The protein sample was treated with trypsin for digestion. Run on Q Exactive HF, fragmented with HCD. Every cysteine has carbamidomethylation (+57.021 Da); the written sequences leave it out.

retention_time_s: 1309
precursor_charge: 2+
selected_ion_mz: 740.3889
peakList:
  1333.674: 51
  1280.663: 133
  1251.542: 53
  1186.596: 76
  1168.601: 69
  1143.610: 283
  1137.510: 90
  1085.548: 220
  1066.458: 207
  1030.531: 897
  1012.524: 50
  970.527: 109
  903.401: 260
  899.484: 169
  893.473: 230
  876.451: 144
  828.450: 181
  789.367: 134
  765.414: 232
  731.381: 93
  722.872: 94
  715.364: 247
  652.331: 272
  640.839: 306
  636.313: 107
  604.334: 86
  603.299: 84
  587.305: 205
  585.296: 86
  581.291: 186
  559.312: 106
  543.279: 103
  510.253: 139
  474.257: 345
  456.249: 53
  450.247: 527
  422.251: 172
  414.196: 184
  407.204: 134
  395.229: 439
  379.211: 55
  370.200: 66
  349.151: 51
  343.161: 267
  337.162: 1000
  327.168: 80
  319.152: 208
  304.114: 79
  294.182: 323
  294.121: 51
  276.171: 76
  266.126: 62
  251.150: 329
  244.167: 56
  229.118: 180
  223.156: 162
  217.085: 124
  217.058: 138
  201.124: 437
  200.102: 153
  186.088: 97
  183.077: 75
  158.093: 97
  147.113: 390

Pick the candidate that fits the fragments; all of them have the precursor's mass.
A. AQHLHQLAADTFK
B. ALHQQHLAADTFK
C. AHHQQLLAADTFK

Result: A, AQHLHQLAADTFK. Looking at matched b and y ions, we get 23 for A, 17 for B and 16 for C.

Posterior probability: 99%
Explained peaks: 147.113: y1, 183.077: b2-NH3, 200.102: b2, 223.156: internal HL-CO, 251.150: internal HL, 266.126: internal QH, 276.171: y2-H2O, 294.182: y2, 319.152: b3-H2O, 337.162: b3, 379.211: internal QHL, 395.229: y3, 422.251: a4, 450.247: b4, 510.253: y4, 543.279: b10(2+), 559.312: a5, 581.291: y5, 587.305: b5, 640.839: y11(2+), 652.331: y6, 715.364: b6, 731.381: precursor-H2O(2+), 765.414: y7, 828.450: b7, 876.451: y8-NH3, 893.473: y8, 899.484: b8, 970.527: b9, 1012.524: y9-H2O, 1030.531: y9, 1085.548: b10, 1143.610: y10, 1186.596: b11, 1333.674: b12
Probably co-isolated: DINAYNGEEPTEK [z=2] - 229.118: b2, 343.161: b3, 414.196: b4, 474.257: y4, 603.299: y5, 789.367: y7, 903.401: y8, 1137.510: y10, 1251.542: y11